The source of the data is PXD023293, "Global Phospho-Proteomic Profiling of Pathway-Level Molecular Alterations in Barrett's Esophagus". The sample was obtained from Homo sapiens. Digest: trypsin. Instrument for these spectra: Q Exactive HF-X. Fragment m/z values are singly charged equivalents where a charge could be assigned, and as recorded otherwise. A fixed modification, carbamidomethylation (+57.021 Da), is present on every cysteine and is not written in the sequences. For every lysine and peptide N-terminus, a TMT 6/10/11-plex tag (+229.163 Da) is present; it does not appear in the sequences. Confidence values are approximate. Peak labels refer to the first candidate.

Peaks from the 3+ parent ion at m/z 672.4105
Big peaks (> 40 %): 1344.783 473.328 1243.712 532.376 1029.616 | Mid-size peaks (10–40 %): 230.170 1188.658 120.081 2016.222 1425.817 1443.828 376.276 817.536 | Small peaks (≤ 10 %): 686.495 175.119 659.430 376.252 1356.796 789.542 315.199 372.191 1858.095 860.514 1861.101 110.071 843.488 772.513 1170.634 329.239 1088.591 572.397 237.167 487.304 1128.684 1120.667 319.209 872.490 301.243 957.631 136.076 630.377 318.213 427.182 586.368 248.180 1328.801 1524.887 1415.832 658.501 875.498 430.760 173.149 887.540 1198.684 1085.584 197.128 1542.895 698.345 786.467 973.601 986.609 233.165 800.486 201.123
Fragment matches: y1 +K = 376.276, y2 +P = 473.328, y2++ = 237.167, y3 +V = 572.397, y4 +S = 659.430, y5 +I = 772.513, y6 +D = 887.540, y7 +V = 986.609, y9 +PD = 1198.684, b1 +V = 329.239, b2 +K = 686.495, b3 +M = 817.536, b5 +PD = 1029.616, b6 +V = 1128.684, b7 +D = 1243.712, b8 +I = 1356.796, b9 +S = 1443.828, b10 +V = 1542.895, b9-H2O = 1425.817, b10-H2O = 1524.887, a1 = 301.243, a2 = 658.501, a3 = 789.542, a8 = 1328.801, a9 = 1415.832, int VP = 197.128, int IS = 201.123, int PDVD = 427.182, cleaved tag = 230.170
Putative peptide: VKMPDVDISVPK (99%)
Modifications: only the fixed ones
Elemental formula: C83[13C]12H162N17[15N]3O24S
Monoisotopic mass: 2014.2105 Da
Precursor mass error: -0.4 ppm
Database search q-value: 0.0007
Source protein: Neuroblast differentiation-associated protein AHNAK (AHNAK, Q09666)
Protein positions: 5143-5154
Protein's organism: Homo sapiens
Observed mass: 2014.210 Da